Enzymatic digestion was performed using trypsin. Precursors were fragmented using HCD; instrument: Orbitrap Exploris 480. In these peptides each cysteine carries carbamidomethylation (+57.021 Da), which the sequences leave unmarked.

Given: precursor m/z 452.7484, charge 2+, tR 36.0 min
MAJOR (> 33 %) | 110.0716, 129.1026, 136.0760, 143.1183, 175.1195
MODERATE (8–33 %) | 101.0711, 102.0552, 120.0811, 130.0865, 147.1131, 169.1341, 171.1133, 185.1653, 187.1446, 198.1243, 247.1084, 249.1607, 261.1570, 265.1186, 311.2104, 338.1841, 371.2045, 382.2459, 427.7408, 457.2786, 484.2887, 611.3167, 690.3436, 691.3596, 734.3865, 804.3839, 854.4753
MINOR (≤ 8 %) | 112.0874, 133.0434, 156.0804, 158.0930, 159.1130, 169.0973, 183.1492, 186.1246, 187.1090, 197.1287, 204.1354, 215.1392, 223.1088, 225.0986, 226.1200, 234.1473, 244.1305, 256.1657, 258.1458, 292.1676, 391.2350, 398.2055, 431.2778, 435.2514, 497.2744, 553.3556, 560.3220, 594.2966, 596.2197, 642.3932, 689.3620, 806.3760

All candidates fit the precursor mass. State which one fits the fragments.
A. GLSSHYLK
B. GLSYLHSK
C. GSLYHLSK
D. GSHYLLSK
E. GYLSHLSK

Candidate B.

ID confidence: 0.99
Marked peaks: 110.0716 = H immonium; 129.1026 = y1-H2O+; 130.0865 = y1-NH3+; 136.0760 = Y immonium; 143.1183 = a2+; 147.1131 = y1+; 171.1133 = b2+; 234.1473 = y2+; 258.1458 = b3+; 338.1841 = LHS internal; 371.2045 = y3+; 484.2887 = y4+; 734.3865 = y6+